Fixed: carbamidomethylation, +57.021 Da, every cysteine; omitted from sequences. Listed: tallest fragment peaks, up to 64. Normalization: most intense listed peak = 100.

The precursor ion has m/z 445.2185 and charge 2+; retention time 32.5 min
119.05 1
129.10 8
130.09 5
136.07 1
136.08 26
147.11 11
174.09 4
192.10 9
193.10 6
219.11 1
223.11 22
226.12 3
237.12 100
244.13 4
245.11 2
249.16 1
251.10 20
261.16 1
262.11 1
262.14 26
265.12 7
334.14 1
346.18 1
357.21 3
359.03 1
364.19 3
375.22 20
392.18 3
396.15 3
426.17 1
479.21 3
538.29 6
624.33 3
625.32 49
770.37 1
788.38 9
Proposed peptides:
1. TYSYLN[+0.9840]K [high, 99%]
Mods: deamidation on N6
Cleavages seen: 6 of 6
Protein match: NPC intracellular cholesterol transporter 2 (NPC2, P61916)
Location: 106-112
Observed mass: 888.422 Da
Stretches of unproven order: none
Annotation: y1 = 147.11; y2 = 262.14; y3 = 375.22; y4 = 538.29; y5 = 625.32; y6 = 788.38; b2 = 265.12; y1-H2O = 129.10; y1-NH3 = 130.09; y2-H2O = 244.13; y2-NH3 = 245.11; y3-H2O = 357.21; y6-H2O = 770.37; b3-H2O = 334.14; a2 = 237.12; internal YS-CO = 223.11; internal YS = 251.10; internal SYL-H2O = 346.18; internal SYL = 364.19; internal YLN[+0.9840] = 392.18; internal SYLN[+0.9840] = 479.21; immonium Y = 136.08

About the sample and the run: The sample was taken from Homo sapiens. The enzyme used for digestion was trypsin. Fragmentation by HCD.